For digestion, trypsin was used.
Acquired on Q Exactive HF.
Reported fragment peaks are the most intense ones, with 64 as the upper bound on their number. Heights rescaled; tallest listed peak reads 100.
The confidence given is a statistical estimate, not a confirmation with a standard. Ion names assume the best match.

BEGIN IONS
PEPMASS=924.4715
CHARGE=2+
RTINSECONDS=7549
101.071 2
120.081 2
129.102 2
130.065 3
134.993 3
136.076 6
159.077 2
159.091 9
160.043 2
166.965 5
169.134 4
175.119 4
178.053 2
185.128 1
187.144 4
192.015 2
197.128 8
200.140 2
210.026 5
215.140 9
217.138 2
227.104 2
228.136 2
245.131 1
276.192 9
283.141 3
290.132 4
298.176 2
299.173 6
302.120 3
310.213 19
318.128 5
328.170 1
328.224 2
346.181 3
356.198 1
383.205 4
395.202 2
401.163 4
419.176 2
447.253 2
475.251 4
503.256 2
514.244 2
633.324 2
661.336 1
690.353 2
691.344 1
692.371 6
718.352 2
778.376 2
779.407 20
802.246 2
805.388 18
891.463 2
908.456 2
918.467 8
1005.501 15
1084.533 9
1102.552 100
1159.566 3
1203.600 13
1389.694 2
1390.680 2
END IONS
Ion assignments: 175.119 -> y1 +R | 395.202 -> y3 +GY | 692.371 -> y6 +PVT | 779.407 -> y7 +S | 908.456 -> y8 +E | 1005.501 -> y9 +P | 503.256 -> y9^2 | 1102.552 -> y10 +P | 1203.600 -> y11 +T | 1389.694 -> y12 +W | 215.140 -> b2 +IT | 328.224 -> b3 +I | 1084.533 -> y10-H2O | 197.128 -> b2-H2O | 310.213 -> b3-H2O | 187.144 -> a2 | 159.077 -> internal TG | 217.138 -> internal IM-CO | 227.104 -> internal PE | 245.131 -> internal IM | 290.132 -> internal MW-CO | 298.176 -> internal PVT | 318.128 -> internal MW | 328.170 -> internal TIM-H2O | 346.181 -> internal TIM | 401.163 -> internal MWT-H2O | 419.176 -> internal MWT | 136.076 -> immonium Y | 159.091 -> immonium W
First choice: ITIMWTPPESPVTGYR (0.99)
Theoretical neutral mass: 1846.9288 Da
Precursor error: -0.2 ppm
Explained intensity: 69%
Bonds covered: 11 of 15
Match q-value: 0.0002
Neutral mass: 1846.928 Da